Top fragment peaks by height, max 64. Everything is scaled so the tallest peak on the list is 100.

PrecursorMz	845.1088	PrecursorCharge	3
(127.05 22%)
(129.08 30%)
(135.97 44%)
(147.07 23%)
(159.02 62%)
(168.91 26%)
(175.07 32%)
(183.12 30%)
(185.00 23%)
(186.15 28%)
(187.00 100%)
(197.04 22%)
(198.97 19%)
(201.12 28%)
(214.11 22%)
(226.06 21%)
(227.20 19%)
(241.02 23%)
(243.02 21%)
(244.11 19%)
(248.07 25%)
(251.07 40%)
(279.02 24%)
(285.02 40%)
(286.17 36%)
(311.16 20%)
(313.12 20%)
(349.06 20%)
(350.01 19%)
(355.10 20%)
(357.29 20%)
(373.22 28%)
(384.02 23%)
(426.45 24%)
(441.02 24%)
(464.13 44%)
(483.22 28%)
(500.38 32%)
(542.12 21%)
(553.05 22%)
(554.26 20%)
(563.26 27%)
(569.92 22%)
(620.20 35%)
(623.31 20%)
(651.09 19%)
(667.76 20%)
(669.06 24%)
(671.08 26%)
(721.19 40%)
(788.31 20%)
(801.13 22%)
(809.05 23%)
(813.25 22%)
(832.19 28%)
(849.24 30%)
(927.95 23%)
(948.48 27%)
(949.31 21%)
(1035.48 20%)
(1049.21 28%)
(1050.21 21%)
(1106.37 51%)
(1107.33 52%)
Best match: unassigned
Observed mass: 2532.305 Da

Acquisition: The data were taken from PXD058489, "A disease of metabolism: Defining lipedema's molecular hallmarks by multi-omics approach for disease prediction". Origin (species): Homo sapiens. The peptides come from proteins digested with trypsin. Analysis was carried out on Orbitrap Fusion Lumos. Fragment m/z values are accurate only to about 0.5.